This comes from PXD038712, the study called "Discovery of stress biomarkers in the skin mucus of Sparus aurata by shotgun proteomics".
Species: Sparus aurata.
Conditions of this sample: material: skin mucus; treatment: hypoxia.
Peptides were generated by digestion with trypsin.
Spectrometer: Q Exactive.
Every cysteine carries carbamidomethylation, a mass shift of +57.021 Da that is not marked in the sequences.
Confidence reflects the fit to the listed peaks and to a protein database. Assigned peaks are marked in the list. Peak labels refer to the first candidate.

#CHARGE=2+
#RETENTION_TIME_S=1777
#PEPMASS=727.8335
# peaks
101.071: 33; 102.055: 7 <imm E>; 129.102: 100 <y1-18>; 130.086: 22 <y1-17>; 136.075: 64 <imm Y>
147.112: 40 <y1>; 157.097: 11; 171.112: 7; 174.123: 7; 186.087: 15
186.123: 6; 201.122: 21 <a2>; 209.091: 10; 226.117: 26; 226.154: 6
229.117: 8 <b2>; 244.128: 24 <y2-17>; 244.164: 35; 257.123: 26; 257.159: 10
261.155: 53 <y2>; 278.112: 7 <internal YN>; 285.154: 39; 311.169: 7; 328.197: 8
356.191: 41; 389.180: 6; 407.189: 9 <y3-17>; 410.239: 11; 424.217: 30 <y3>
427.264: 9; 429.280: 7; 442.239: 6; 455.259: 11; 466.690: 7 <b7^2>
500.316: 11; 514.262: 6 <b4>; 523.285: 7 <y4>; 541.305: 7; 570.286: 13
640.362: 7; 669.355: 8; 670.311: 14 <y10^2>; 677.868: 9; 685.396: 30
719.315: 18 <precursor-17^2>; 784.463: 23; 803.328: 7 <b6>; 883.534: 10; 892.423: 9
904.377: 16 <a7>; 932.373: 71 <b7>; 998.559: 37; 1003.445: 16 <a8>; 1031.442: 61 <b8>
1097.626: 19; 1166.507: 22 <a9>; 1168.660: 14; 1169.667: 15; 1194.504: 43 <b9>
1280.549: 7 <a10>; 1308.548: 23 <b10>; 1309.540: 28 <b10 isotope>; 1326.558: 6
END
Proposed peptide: DLERECEVYNK (confident)
PTMs: only the fixed ones
Theoretical neutral mass: 1453.6507 Da
Intensity explained: 57%
Protein: non-specific serine/threonine protein kinase (zmp:0000000881, A0A671Y3S1)
Location: 40-50
Probable second peptide in the scan: VGQAVDVVGQAGKPK (2+), giving 157.10 -> b2, 244.16 -> y2, 285.15 -> b3, 356.19 -> b4, 429.28 -> y4, 455.26 -> b5, 500.32 -> y5, 570.29 -> b6, 669.36 -> b7, 685.40 -> y7, 784.46 -> y8, 883.53 -> y9, 998.56 -> y10, 1097.63 -> y11, 1168.66 -> y12